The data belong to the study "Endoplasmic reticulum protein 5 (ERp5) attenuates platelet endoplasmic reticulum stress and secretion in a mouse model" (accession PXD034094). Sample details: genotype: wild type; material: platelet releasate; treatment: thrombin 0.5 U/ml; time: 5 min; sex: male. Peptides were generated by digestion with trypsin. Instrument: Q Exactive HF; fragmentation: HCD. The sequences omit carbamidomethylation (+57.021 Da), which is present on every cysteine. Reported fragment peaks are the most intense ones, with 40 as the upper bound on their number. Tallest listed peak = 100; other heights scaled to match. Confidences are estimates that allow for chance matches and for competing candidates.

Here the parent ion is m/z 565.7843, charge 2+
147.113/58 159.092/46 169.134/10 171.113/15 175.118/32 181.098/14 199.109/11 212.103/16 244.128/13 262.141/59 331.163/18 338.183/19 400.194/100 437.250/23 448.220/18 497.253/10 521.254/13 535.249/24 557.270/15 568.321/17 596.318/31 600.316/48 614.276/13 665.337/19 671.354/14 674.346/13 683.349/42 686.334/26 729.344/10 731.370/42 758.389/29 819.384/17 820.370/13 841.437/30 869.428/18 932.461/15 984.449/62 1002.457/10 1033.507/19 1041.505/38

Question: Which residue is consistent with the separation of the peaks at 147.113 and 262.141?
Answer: Gap: 115.028 | Match: aspartate (D) | Residue mass: 115.027

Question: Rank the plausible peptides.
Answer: RQDPVSWDK
Certainty: confident, 99%
Other possibilities: nothing close

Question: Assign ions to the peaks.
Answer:
mz,ion
147.113,y1
262.141,y2
448.220,y3
535.249,y4
731.370,y6
400.194,b3
497.253,b4
596.318,b5
683.349,b6
869.428,b7
984.449,b8
244.128,y2-18
665.337,b6-18
568.321,a5
841.437,a7
557.270,precursor-17^2
159.092,imm. W

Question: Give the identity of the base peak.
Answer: m/z 400.194 is assigned as b3, that is, the first 3 residues (RQD), charge 1+.

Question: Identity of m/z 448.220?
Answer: m/z 448.220 is identified as y3, representing the last 3 residues (WDK), charge 1+.

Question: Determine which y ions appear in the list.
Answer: y1, y2, y3, y4 and y6.